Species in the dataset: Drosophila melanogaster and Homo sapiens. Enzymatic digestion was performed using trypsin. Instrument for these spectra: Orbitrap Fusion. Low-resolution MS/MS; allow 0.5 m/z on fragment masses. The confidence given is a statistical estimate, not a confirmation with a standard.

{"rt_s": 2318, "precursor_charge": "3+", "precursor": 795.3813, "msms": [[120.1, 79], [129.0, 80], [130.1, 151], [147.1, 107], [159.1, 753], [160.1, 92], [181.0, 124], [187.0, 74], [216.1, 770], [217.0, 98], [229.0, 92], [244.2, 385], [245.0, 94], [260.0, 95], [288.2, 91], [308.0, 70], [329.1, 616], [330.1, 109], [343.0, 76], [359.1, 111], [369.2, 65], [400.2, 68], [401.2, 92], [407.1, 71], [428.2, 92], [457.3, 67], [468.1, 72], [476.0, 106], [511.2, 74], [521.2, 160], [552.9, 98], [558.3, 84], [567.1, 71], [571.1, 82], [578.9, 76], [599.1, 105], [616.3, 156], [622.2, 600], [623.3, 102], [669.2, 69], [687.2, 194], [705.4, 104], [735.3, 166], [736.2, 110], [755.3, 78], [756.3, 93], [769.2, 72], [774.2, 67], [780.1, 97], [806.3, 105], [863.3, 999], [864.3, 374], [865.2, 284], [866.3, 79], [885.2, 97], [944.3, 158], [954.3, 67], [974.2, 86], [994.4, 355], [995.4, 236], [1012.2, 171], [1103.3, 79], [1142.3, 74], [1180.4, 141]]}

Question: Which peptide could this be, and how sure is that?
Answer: SQIVGMASTLDTWMGAITNMEK [0.99]

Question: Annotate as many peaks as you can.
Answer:
* 863.3 = y8
* 216.1 = b2
* 159.1 = Imm-W
* 329.1 = b3
* 622.2 = y5
* 864.3 = y8 13C
* 994.4 = y9
* 995.4 = y9 13C
* 687.2 = b7
* 735.3 = y6
* 521.2 = y4
* 616.3 = b6
* 1180.4 = y10
* 147.1 = y1
* 599.1 = b6-NH3
* 806.3 = y7
* 623.3 = y5 13C
* 885.2 = y16++
* 756.3 = b8-H2O
* 428.2 = b4
* 129.0 = y1-H2O
* 1103.3 = b11
* 755.3 = y13++
* 468.1 = b5-NH3
* 407.1 = y3
* 669.2 = b7-H2O
* 400.2 = a4
* 457.3 = a5
* 774.2 = b8